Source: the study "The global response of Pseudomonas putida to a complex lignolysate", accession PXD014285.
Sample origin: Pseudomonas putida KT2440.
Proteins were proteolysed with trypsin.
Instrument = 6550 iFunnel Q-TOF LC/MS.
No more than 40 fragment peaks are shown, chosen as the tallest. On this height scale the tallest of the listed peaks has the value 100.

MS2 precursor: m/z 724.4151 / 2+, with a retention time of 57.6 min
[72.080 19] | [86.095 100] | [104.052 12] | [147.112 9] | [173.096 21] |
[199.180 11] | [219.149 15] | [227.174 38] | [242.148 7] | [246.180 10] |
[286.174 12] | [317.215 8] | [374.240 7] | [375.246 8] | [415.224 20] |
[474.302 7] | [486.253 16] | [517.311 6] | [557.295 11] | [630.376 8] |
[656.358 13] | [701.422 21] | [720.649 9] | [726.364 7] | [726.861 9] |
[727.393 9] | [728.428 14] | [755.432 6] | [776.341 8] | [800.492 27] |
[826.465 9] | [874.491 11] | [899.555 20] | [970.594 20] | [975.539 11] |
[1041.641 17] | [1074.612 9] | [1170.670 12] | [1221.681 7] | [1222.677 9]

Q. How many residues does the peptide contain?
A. It has 13 residues.

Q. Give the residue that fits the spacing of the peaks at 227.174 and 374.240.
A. Observed difference: 147.066. Matching residue: phenylalanine (F). Residue mass: 147.068.

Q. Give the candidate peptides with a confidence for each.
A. ILFVTSEIADLVK, 99%

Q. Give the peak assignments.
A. 72.080 = immonium V; 86.095 = immonium L/I; 147.112 = y1; 199.180 = a2; 227.174 = b2; 246.180 = y2; 374.240 = b3; 874.491 = y8; 975.539 = y9; 1074.612 = y10; 1221.681 = y11; 1222.677 = y11+i

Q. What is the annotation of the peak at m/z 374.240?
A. For m/z 374.240, the assignment is b3: the first 3 residues (ILF), charge 1+.

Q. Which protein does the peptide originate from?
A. Glycogen synthase (glgA, Q88FN9), residues 45 to 57.

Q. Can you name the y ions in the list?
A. y1, y2, y8, y9, y10 and y11.